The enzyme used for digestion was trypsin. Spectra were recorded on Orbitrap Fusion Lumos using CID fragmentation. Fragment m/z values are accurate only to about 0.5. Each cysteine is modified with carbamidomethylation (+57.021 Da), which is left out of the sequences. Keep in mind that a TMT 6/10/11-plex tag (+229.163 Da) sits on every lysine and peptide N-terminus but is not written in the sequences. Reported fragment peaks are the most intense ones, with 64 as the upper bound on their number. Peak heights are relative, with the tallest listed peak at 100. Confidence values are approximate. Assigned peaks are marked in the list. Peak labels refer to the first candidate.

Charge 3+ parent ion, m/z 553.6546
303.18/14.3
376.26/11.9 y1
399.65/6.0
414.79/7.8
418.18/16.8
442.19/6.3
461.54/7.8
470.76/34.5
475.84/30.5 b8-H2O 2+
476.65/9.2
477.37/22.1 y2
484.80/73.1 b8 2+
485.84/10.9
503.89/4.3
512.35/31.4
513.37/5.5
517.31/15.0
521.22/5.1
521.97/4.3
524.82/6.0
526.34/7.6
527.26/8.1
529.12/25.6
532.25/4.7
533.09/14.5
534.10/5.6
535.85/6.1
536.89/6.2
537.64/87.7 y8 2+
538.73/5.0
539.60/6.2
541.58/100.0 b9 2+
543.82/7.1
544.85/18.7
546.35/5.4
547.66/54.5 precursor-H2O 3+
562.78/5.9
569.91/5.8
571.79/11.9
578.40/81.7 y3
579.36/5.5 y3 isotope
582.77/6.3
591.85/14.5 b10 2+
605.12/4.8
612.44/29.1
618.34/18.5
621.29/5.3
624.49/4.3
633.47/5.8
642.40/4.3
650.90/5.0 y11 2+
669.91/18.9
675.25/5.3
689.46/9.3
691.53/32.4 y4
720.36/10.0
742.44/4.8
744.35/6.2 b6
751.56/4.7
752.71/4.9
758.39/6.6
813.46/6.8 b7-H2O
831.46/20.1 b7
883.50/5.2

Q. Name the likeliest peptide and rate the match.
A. EGLGASSHITTK (99%)

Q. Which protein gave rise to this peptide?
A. GDNF family receptor alpha-1 (GFRA1, P56159), residues 423 to 434.

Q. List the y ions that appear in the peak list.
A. y1, y2, y3, y4, y8 and y11.